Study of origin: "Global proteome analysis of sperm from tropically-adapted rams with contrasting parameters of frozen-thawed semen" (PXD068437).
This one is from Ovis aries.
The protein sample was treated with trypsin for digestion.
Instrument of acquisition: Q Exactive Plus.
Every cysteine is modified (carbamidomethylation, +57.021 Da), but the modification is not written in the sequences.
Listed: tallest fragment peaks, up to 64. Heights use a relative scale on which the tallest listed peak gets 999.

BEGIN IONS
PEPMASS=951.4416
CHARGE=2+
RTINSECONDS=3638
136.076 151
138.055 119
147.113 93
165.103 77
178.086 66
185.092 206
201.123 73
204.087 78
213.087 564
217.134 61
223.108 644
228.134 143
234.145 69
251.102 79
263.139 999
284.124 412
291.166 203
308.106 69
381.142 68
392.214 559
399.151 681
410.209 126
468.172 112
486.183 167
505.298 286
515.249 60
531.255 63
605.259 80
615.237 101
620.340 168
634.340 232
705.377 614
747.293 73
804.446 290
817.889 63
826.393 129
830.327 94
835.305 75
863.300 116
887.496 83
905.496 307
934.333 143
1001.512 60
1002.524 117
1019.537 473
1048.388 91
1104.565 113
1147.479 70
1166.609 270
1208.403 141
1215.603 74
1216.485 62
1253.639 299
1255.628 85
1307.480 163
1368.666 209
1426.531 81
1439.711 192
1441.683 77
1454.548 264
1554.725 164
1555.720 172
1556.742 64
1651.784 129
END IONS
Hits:
- SYPDADSFNTVAEITGSK - 99%
Mods: none; Molecular formula: C82H124N20O32; Error: -0.2 ppm; Intensity explained: 64%; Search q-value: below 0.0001
Fragment annotation:
| m/z | ion |
|---|---|
| 136.076 | imm Y |
| 147.113 | y1 |
| 185.092 | internal-PD-CO |
| 201.123 | internal-TV |
| 213.087 | internal-PD |
| 223.108 | a2 |
| 234.145 | y2 |
| 251.102 | b2 |
| 284.124 | internal-PDA |
| 291.166 | y3 |
| 392.214 | y4 |
| 399.151 | internal-PDAD |
| 486.183 | internal-PDADS |
| 505.298 | y5 |
| 634.340 | y6 |
| 705.377 | y7 |
| 804.446 | y8 |
| 817.889 | y16-NH3++ |
| 826.393 | y16++ |
| 905.496 | y9 |
| 1019.537 | y10 |
| 1166.609 | y11 |
| 1253.639 | y12 |
| 1368.666 | y13 |
| 1439.711 | y14 |
| 1554.725 | y15 |
| 1555.720 | y15 iso1 |
| 1651.784 | y16 |